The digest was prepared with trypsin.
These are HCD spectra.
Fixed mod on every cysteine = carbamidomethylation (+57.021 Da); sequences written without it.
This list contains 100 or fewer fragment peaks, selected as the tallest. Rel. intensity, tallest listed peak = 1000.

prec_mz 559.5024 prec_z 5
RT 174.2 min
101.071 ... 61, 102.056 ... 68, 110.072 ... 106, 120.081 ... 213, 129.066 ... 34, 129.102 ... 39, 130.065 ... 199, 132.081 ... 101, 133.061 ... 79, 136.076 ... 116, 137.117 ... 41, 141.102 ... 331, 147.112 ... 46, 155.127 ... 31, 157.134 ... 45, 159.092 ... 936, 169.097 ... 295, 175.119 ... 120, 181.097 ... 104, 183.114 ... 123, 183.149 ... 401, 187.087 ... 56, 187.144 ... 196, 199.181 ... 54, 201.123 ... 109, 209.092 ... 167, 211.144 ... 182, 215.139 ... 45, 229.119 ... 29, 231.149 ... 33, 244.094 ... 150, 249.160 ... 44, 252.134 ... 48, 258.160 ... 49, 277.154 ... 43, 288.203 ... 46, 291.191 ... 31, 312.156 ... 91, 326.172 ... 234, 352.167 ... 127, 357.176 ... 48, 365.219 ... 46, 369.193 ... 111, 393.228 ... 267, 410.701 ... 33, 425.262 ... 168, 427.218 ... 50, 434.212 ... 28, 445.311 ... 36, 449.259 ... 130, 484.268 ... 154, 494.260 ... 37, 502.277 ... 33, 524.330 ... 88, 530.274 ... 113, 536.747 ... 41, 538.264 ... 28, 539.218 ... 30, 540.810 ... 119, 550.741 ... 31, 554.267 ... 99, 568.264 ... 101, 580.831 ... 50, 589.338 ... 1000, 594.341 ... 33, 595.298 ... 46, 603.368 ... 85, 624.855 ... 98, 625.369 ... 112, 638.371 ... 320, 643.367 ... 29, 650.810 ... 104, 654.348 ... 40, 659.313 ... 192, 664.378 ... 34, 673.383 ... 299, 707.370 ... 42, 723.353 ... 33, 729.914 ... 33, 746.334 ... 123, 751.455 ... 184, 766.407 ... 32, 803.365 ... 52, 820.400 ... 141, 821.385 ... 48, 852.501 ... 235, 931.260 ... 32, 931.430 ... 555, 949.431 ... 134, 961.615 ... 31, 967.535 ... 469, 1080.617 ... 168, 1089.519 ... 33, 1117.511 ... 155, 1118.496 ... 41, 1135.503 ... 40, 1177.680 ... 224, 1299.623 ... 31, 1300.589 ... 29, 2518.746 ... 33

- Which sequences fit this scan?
  EPAIHSEGQWVTLPAPLDTINVHLR 99%

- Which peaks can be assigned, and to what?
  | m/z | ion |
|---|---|
| 101.071 | immonium Q |
| 102.056 | a1 |
| 110.072 | immonium H |
| 141.102 | internal PA-CO |
| 159.092 | immonium W |
| 169.097 | internal PA |
| 175.119 | y1 |
| 183.114 | internal VT-H2O |
| 183.149 | internal LP-CO |
| 187.144 | internal TL-CO |
| 201.123 | internal VT |
| 209.092 | b2-H2O |
| 211.144 | internal LP |
| 215.139 | internal TL |
| 229.119 | internal LD |
| 288.203 | y2 |
| 326.172 | internal PLD |
| 393.228 | y10^3+ |
| 425.262 | y3 |
| 427.218 | internal PLDT |
| 449.259 | y12^3+ |
| 484.268 | y8^2+ |
| 494.260 | internal PAPLD |
| 524.330 | y4 |
| 530.274 | b5-H2O |
| 540.810 | y9^2+ |
| 568.264 | b10^2+ |
| 580.831 | y10-NH3^2+ |
| 589.338 | y10^2+ |
| 624.855 | y11^2+ |
| 638.371 | y5 |
| 654.348 | internal PLDTIN |
| 659.313 | b12-H2O^2+ |
| 664.378 | y12-H2O^2+ |
| 673.383 | y12^2+ |
| 729.914 | y13^2+ |
| 751.455 | y6 |
| 803.365 | b8-H2O |
| 821.385 | b8 |
| 852.501 | y7 |
| 931.430 | b9-H2O |
| 949.431 | b9 |
| 967.535 | y8 |
| 1080.617 | y9 |
| 1117.511 | b10-H2O |
| 1118.496 | b10-NH3 |
| 1135.503 | b10 |
| 1177.680 | y10 |

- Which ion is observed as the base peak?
  The ion y10^2+ gives the peak at m/z 589.338; it corresponds to the last 10 residues (PLDTINVHLR), charge 2+.

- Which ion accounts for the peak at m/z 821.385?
  The ion b8 accounts for m/z 821.385: the first 8 residues (EPAIHSEG), charge 1+.

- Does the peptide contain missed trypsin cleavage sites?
  No missed sites.

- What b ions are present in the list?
  b8, b9 and b10.